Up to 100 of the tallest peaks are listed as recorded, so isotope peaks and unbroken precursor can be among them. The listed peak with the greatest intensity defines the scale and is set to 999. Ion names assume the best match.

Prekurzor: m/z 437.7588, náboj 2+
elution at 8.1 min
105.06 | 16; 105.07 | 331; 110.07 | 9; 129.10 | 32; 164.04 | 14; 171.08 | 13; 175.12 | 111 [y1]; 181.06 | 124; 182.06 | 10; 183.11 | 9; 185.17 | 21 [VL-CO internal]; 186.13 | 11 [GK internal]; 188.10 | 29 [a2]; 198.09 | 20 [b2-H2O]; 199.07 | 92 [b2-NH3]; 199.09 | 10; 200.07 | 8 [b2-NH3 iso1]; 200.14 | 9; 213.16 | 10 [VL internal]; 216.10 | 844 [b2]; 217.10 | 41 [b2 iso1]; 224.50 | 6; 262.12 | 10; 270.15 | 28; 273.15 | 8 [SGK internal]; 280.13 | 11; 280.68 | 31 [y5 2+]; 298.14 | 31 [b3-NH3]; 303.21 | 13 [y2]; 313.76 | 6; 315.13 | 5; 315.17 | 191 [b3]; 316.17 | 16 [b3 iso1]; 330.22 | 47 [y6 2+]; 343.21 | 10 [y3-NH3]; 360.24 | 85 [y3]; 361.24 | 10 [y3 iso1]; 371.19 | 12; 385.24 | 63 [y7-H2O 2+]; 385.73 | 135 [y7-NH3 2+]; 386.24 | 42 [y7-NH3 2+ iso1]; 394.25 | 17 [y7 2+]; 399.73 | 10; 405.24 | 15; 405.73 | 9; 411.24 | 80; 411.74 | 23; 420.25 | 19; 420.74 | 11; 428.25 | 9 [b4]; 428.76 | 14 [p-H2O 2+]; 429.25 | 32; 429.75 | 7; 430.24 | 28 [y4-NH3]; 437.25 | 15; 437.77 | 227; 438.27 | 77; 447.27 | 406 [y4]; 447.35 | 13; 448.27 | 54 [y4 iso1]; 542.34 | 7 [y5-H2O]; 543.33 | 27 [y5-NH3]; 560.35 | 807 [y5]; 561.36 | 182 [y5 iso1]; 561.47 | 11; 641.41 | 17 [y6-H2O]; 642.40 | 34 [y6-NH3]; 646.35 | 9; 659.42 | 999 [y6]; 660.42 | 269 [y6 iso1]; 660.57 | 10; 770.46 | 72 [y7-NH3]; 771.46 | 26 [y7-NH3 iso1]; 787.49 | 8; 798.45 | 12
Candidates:
1. SQVLSGKR (confidence 90%)
PTMs: none
Chemical formula: C36H67N13O12
Theoretical neutral mass: 873.5032 Da
Precursor mass error: -0.2 ppm
Matched intensity: 80%
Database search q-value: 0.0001
Protein: Succinate--CoA ligase [ADP-forming] subunit beta (sucC, A0A1M6BK30)
Precursor neutral mass: 873.503 Da
Order taken from the database: none

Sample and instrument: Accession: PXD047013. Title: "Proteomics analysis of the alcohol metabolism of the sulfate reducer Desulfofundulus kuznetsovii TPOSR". The sample analysed here came from Desulfofundulus sp. TPOSR. Sample details: strain: TPOSR (DSM 110707); genome: GCF_011393055.1; material: cells; treatment: lactate (20 mM) as electron donor; time: mid-exponential phase. Peptides were generated by digestion with trypsin. Acquisition details: instrument Orbitrap Exploris 480, fragmentation HCD.